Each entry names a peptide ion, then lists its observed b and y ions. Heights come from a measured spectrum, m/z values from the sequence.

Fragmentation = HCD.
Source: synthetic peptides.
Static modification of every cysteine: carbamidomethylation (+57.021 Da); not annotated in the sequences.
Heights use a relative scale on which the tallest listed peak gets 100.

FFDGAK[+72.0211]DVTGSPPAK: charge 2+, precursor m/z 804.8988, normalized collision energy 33
147.113 16 y1+
295.144 13 b2+
315.203 16 y3+
329.182 10 y7++
410.171 6 b3+
412.255 100 y4+
556.309 13 y6+
657.357 21 y7+
756.425 15 y8+
871.452 30 y9+
1071.568 18 y10+
1199.627 19 y12+
1314.654 22 y13+

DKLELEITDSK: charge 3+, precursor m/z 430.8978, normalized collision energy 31
147.113 72 y1+
175.090 4 y3++
225.613 5 y4++
234.145 81 y2+
243.632 8 b4++
244.129 15 b2+
282.155 13 y5++
349.172 29 y3+
357.213 12 b3+
364.695 5 b6++
450.219 100 y4+
486.256 44 b4+
529.274 5 b9++
563.304 88 y5+
692.346 27 y6+
728.383 34 b6+
805.430 2 y7+
841.467 1 b7+

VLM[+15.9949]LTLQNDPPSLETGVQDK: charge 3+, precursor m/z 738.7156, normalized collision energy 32
147.113 37 y1+
213.160 14 b2+
262.140 15 y2+
360.195 28 b3+
388.693 3 y7++
390.198 13 y3+
473.279 13 b4+
489.267 11 y4+
537.277 26 y10++
546.288 32 y5+
585.804 100 y11++
643.317 1 y12++
647.336 25 y6+
687.411 8 b6+
776.378 6 y7+
815.470 7 b7+
871.434 3 y16++
889.463 10 y8+
929.512 1 b8+
976.495 28 y9+
1001.494 1 y18++
1044.539 14 b9+
1073.547 54 y10+
1170.600 27 y11+
1285.627 1 y12+

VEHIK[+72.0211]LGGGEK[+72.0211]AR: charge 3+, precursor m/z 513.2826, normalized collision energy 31
175.119 18 y1+
223.640 4 y3++
229.118 6 b2+
246.156 25 y2+
288.161 3 y4++
316.672 16 y5++
340.192 27 b5++
345.182 12 y6++
366.177 38 b3+
373.693 4 y7++
396.734 3 b6++
425.245 4 b7++
430.235 2 y8++
446.272 53 y3+
453.756 1 b8++
479.261 28 b4+
482.267 1 b9++
530.293 1 y9++
575.315 18 y4+
632.336 34 y5+
655.365 2 y11++
679.377 65 b5+
689.358 55 y6+
719.886 2 y12++
746.379 100 y7+
792.461 8 b6+
849.483 5 b7+
859.463 17 y8+
906.504 4 b8+
963.526 3 b9+
1059.579 2 y9+
1092.568 1 b10+
1172.663 1 y10+

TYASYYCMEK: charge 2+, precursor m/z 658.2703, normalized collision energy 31
147.113 54 y1+
265.118 67 b2+
276.155 21 y2+
336.155 16 b3+
407.196 8 y3+
447.180 7 y6++
567.227 26 y4+
730.290 14 y5+
893.353 9 y6+
980.385 23 y7+
1051.422 100 y8+
1214.486 1 y9+

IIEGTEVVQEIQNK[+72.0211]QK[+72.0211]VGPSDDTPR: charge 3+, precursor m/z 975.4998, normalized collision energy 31
175.119 14 y1+
227.175 14 b2+
272.172 20 y2+
356.218 2 b3+
373.219 7 y3+
394.183 5 y7++
488.246 7 y4+
636.315 17 y11++
690.305 8 y6+
742.398 16 b7+
787.358 38 y7+
844.380 100 y8+
891.468 5 b15++
943.448 42 y9+
969.525 2 b9+
1098.568 3 b10+
1141.585 2 y19++
1143.564 22 y10+
1271.623 7 y11+
1713.840 1 y14+
1781.928 1 b15+

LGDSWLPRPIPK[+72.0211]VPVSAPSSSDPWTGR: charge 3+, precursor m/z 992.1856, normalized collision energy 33
171.113 5 b2+
175.119 18 y1+
232.140 3 y2+
333.188 8 y3+
545.252 16 y10++
559.251 6 b5+
616.320 100 y5+
672.335 8 b6+
716.901 9 b12++
722.347 6 y14++
766.435 5 b13++
925.489 8 b8+
1022.542 7 b9+
1089.496 75 y10+
1135.626 25 b10+
1152.111 8 y21++
1160.533 16 y11+
1247.565 35 y12+
1301.693 5 y23++
1432.795 12 b12+
1443.686 47 y14+
1531.863 28 b13+

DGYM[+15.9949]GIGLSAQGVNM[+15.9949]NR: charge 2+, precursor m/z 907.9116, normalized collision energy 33
173.056 3 b2+
175.119 26 y1+
289.162 9 y2+
336.119 50 b3+
436.197 12 y3+
453.217 5 y8++
483.154 20 b4+
540.176 21 b5+
550.240 25 y4+
649.309 3 y5+
653.260 5 b6+
706.330 36 y6+
710.281 5 b7+
834.389 15 y7+
905.426 29 y8+
981.435 9 b10+
992.458 56 y9+
1105.542 14 y10+
1162.563 100 y11+
1275.647 8 y12+
1332.669 20 y13+

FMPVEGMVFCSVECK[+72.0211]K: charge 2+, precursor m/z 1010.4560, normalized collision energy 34
147.113 91 y1+
279.116 96 b2+
347.229 100 y2+
376.169 35 b3+
661.301 29 b6+
891.410 25 b8+